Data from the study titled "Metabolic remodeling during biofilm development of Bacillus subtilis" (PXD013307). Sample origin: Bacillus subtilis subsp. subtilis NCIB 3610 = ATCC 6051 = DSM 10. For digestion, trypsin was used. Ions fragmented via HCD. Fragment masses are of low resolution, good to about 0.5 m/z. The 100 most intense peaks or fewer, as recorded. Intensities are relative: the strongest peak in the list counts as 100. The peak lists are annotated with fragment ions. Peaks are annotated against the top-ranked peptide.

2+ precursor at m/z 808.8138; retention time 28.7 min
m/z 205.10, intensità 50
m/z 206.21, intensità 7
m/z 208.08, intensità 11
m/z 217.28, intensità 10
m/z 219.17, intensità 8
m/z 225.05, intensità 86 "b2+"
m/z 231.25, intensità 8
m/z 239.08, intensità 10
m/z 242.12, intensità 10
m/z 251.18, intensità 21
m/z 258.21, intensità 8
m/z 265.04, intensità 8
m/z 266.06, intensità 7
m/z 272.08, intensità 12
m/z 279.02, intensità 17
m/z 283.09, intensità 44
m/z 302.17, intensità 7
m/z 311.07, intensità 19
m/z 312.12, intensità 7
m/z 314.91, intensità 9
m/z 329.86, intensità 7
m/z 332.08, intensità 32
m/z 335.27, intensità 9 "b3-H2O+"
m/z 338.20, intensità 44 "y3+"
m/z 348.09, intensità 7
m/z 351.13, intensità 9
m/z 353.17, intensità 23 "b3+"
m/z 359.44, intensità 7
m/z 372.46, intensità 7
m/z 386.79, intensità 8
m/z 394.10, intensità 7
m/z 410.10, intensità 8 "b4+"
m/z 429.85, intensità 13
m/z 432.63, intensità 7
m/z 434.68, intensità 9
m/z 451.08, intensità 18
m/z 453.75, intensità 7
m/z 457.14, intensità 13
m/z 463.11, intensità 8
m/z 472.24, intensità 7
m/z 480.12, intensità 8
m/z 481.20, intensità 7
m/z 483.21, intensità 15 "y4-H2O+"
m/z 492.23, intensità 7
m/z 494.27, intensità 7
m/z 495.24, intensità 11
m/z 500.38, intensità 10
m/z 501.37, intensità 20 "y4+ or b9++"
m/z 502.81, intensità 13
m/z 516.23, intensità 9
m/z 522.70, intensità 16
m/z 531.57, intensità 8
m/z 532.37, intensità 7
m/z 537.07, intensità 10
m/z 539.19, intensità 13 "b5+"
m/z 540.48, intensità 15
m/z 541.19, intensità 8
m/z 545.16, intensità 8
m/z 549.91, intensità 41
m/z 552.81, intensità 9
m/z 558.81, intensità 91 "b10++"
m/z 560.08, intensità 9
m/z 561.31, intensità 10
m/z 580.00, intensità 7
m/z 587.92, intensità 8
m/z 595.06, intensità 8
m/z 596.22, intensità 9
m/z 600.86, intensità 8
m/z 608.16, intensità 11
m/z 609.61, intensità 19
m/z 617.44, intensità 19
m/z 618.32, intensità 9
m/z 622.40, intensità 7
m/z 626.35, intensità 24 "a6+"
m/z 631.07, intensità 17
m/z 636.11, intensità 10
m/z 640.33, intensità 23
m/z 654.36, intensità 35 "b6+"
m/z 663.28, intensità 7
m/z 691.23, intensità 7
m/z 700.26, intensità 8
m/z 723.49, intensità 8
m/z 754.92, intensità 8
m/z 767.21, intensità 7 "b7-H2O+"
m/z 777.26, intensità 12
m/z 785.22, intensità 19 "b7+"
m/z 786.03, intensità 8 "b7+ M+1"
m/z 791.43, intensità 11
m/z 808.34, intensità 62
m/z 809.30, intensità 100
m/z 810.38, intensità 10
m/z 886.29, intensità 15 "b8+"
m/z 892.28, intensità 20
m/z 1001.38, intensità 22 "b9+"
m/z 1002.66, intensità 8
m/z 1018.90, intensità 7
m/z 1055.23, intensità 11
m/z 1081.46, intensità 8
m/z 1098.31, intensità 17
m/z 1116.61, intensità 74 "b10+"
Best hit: SHKGEDMTDDYFGD
Confidence: 0.99
Lower-ranked matches: none
Modified residues: none; Chemical formula: C67H93N17O28S; Mass error: +2.1 ppm; Explained intensity: 32%; Backbone bonds with an ion: 10 of 13; Protein match: Toxin YqcG (yqcG, P45942); Protein's organism: Bacillus subtilis; Observed mass: 1615.613 Da; Stretches of unproven order: S1-H2, F12-D14